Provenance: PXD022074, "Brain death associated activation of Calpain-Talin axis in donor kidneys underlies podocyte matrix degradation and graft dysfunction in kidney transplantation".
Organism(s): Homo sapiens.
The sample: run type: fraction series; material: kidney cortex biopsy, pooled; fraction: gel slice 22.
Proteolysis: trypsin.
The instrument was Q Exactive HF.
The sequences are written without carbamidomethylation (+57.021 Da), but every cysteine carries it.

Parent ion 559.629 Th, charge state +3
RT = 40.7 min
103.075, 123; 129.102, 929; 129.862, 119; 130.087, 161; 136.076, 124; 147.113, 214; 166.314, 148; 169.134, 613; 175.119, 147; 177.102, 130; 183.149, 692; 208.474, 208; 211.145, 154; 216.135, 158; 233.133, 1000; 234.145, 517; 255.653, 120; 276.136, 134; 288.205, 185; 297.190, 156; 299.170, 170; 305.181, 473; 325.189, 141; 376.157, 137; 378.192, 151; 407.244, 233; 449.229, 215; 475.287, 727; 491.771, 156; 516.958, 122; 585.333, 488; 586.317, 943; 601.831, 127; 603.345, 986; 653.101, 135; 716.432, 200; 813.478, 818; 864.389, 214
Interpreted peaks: 147.113 (y1 +K), 234.145 (y2 +S), 305.181 (y3 +A), 475.287 (y5 +GL), 603.345 (y6 +Q), 716.432 (y7 +I), 813.478 (y8 +P), 407.244 (y8^2), 376.157 (b3 +M(+15.99)LD), 864.389 (b7), 129.102 (y1-H2O), 130.087 (y1-NH3), 216.135 (y2-H2O), 585.333 (y6-H2O), 586.317 (y6-NH3), 233.133 (a2), 183.149 (int. PI-CO), 211.145 (int. PI), 276.136 (int. M(+15.99)K), 299.170 (int. IQG), 325.189 (int. NPI)
Likeliest peptide: M(+15.99)LDM(+15.99)KVNPIQGLASK, probability 0.99
Mods: oxidation on M1 and oxidation on M4
Formula: C71H125N19O23S2
Theoretical neutral mass: 1675.8637 Da
Matched intensity: 76%
Cleavages seen: 8 of 14
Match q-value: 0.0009
From protein: Cytochrome c oxidase subunit 4 isoform 1, mitochondrial (COX4I1, P13073)
Species: Homo sapiens
Observed mass: 1675.865 Da
Stretches of unproven order: M1-D3, M4-N7, G11-L12